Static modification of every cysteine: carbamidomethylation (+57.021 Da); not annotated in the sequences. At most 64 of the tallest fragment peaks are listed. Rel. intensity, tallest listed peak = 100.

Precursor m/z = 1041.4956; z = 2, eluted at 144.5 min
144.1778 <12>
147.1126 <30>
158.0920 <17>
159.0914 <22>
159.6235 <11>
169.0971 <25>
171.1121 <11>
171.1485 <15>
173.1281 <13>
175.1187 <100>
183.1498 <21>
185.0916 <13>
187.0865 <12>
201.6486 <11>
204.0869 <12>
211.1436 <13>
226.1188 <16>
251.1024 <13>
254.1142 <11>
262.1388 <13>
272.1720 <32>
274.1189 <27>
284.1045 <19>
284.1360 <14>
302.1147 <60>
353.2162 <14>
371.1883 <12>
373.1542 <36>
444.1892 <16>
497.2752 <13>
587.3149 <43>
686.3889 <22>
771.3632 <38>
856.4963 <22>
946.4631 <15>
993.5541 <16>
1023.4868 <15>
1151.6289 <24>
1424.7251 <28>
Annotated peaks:
* 175.1187 = y1 +R
* 587.3149 = y5
* 686.3889 = y6 +V
* 856.4963 = y8 +AV
* 993.5541 = y9 +H
* 1151.6289 = y11 +AS
* 1424.7251 = y14 +SDA
* 302.1147 = b2 +DW
* 373.1542 = b3 +A
* 444.1892 = b4 +A
* 158.0920 = y1-NH3
* 284.1045 = b2-H2O
* 274.1189 = a2
* 171.1121 = int(AV)
* 183.1498 = int(PL-CO)
* 211.1436 = int(PL)
* 159.0914 = immonium W
Interpretation: DWAADVSDAASHAVVPLSDR [99%]
Elemental formula: C89H136N26O32; Calculated monoisotopic mass: 2080.9814 Da; Intensity explained: 58%; Bond coverage: 10 of 19; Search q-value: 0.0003; Source protein: Radial spoke protein 10 (CHLRE_16g690450v5, A0A2K3CU78); Position in protein: 650-669; Neutral mass: 2080.977 Da; Termini: one end was not made by the enzyme

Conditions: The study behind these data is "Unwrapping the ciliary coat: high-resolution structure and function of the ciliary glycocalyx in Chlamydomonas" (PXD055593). The sample was taken from Chlamydomonas reinhardtii. Sample details: strain: M32; genotype: wild type; material: isolated cilia. The protein sample was treated with trypsin for digestion. Which instrument and fragmentation? Q Exactive HF and HCD.